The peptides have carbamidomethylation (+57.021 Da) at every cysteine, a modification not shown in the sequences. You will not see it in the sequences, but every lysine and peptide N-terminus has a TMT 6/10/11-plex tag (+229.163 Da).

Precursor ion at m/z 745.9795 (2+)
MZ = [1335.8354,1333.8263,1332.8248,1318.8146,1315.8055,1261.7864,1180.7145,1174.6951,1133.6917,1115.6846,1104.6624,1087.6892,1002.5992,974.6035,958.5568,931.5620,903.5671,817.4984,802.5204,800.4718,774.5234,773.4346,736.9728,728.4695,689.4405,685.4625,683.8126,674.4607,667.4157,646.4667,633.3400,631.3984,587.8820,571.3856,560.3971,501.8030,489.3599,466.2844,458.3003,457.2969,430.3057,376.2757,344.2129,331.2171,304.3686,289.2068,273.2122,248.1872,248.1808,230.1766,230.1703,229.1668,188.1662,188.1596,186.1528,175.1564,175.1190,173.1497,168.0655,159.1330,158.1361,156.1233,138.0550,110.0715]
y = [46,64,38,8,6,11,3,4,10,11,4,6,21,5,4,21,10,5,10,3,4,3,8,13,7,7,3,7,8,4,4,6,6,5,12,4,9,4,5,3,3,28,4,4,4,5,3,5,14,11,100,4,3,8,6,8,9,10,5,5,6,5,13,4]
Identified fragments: y1 +K 376.28, y2 +L 489.36, y3 +A 560.40, y4 +E 689.44, y5 +Q 817.50, y6²⁺ +K 587.88, b2 +SK 674.46, b3 +Q 802.52, b4 +E 931.56, b4²⁺ 466.28, b5 +A 1002.60, b5²⁺ 501.80, b6 +L 1115.68, y5-NH3 800.47, a1 289.21, a2 646.47, a3 774.52, a4 903.57, a5 974.60, a6 1087.69, precursor-H2O²⁺ 736.97, cleaved tag 230.17
Sequence: SKQEALK
Probability correct: 0.99
Modifications: only the fixed ones
Monoisotopic mass: 1489.9437 Da
Mass error: +0.5 ppm
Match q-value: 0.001
Measured neutral mass: 1489.944 Da
Residues the ladder does not order: none

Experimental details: Sampled organism(s): Homo sapiens. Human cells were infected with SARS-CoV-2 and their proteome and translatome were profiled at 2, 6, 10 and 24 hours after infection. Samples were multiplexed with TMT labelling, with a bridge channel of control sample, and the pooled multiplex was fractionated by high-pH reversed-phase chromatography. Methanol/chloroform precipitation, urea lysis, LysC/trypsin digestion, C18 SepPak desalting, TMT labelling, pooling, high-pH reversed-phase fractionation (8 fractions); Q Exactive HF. Experimental condition: run type: fraction series; material: cells; fraction: 5. The proteins had been digested by trypsin. Acquisition: HCD on Q Exactive HF.